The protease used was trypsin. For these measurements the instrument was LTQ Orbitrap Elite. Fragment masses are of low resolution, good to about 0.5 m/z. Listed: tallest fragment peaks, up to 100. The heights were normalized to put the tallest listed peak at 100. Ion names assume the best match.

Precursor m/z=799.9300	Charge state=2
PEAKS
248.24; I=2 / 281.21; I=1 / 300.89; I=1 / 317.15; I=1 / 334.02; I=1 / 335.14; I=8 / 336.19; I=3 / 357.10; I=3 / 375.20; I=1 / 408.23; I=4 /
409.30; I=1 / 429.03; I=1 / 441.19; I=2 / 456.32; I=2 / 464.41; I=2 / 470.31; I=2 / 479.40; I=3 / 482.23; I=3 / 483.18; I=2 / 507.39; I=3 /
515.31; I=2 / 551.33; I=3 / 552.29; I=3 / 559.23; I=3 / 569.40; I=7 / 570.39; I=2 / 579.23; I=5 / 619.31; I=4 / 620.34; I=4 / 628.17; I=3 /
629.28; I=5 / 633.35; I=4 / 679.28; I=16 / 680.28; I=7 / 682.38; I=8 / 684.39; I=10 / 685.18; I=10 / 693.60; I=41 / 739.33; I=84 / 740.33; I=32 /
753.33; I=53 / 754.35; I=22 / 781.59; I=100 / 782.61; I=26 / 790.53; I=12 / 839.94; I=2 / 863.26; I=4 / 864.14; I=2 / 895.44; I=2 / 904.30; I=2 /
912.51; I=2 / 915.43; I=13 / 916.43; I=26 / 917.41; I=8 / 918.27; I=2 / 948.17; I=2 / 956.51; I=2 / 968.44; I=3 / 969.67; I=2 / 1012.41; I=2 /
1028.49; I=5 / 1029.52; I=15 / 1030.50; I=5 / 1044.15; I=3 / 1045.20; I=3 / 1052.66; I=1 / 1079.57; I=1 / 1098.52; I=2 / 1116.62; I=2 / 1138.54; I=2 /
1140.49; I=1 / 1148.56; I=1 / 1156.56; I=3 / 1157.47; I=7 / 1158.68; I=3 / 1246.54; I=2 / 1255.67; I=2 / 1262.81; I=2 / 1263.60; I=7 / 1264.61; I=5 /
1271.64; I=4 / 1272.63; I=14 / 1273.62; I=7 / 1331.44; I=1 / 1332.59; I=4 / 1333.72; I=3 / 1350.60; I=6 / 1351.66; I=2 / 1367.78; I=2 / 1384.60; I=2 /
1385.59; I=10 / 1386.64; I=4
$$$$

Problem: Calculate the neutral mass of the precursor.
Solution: 1597.845 Da, i.e. (m/z − 1.00728) × 2.

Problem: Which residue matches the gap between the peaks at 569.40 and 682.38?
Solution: Gap of 112.98 observed, consistent with residue mass 113.08 for leucine or isoleucine (L/I).

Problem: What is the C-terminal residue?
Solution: K, lysine.

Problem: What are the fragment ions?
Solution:
693.60 → y12++
441.19 → b4+
569.40 → b5+
682.38 → b6+
968.44 → b9+
1255.67 → y11-H2O+
551.33 → b5-H2O+
552.29 → b5-NH3+
1332.59 → b12-NH3+
570.39 → b5+ iso1
1333.72 → b12-NH3+ iso1

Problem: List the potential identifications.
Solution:
1. LVIDQIDNGFFSPK(+6), 99%

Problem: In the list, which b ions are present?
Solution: b4, b5, b6 and b9.

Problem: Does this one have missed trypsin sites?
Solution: There are none.